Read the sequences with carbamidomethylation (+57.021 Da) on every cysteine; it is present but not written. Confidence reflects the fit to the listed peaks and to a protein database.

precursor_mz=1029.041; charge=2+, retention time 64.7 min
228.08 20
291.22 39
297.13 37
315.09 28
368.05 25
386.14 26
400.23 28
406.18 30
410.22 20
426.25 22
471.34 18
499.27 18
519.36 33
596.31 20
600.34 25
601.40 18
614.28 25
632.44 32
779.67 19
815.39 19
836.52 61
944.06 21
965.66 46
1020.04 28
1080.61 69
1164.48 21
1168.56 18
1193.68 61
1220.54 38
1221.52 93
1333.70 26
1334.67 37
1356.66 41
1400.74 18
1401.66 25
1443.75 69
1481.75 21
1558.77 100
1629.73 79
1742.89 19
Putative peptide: LGGSLADSYLDEGFLLDK(+8.01)K(+8.01)
Estimated confidence: near certain
Chemical formula: C80[13C]12H145N17[15N]4O31
Calculated monoisotopic mass: 2056.0699 Da
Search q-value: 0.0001
Protein match: T-complex protein 1 subunit beta (CCT2, P78371)
Residues: 205-223
Organism: Homo sapiens
Assignments:
228.08  b3+
291.22  y2+
297.13  b4-H2O+
315.09  b4+
400.23  a5+
406.18  y3+
410.22  b5-H2O+
471.34  a6+
499.27  b6+
519.36  y4+
596.31  b7-H2O+
614.28  b7+
632.44  y5+
779.67  y6+ or y13++
815.39  y14++
836.52  y7+
944.06  y17++
965.66  y8+
1020.04  parent-H2O++
1080.61  y9+
1193.68  y10+
1221.52  b12+
1356.66  y11+
1443.75  y12+
1558.77  y13+
1629.73  y14+
1742.89  y15+

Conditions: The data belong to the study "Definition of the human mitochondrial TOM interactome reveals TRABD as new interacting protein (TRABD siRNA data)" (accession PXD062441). The sample comes from Homo sapiens. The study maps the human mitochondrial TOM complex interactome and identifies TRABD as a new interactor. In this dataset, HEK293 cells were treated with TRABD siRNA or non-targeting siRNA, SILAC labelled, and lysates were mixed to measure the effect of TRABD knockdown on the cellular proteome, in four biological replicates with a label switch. Sample details: strain: HEK293 Flp-In T-REx; material: whole cell lysate; medium: SILAC DMEM high glucose with 10% dialyzed FBS; time: 72 h after siRNA transfection; silac mix: TRABD siRNA versus non-targeting siRNA. Protein digestion was performed with trypsin. Data were collected with HCD fragmentation on Orbitrap Ascend. Fragment tolerance: 0.5 m/z.